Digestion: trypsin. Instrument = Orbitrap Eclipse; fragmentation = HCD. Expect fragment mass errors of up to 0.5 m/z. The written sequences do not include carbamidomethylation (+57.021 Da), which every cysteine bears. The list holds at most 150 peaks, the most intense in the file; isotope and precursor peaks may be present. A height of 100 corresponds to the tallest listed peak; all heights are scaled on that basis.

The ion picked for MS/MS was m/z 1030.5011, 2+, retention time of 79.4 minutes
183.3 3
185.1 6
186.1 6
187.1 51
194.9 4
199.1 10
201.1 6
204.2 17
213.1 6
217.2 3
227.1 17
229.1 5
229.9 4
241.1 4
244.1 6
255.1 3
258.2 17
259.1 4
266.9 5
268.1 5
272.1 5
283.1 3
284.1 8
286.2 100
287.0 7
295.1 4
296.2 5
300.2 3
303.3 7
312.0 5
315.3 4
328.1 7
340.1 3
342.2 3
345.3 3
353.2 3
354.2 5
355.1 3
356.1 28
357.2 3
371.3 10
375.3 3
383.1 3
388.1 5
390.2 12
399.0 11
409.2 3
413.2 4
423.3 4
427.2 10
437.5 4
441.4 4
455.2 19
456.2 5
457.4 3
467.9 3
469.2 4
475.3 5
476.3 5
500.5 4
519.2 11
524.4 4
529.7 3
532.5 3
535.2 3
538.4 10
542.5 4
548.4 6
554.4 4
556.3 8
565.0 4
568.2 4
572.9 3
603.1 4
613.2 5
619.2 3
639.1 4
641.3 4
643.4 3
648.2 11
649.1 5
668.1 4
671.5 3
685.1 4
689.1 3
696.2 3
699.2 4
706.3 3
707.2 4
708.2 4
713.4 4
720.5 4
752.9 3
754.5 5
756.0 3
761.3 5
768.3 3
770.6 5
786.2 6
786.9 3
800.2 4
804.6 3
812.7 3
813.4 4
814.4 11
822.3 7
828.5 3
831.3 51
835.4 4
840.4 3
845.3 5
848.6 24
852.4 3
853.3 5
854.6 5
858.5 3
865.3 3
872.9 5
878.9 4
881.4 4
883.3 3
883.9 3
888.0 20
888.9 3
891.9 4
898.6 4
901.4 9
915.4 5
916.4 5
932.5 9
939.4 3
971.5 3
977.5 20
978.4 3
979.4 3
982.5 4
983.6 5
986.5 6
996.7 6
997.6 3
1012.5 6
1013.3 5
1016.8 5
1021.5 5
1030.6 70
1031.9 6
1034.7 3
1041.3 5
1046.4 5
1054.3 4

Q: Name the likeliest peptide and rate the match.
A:
#1 GEVLPEEVTEESLEESVGK (99%)

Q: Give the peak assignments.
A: 187.1 -> b2, 204.2 -> y2, 258.2 -> a3, 286.2 -> b3, 371.3 -> a4, 390.2 -> y4, 519.2 -> y5, 761.3 -> y7, 831.3 -> y15^2, 848.6 -> y8, 888.0 -> y16^2, 977.5 -> y9, 978.4 -> y9+i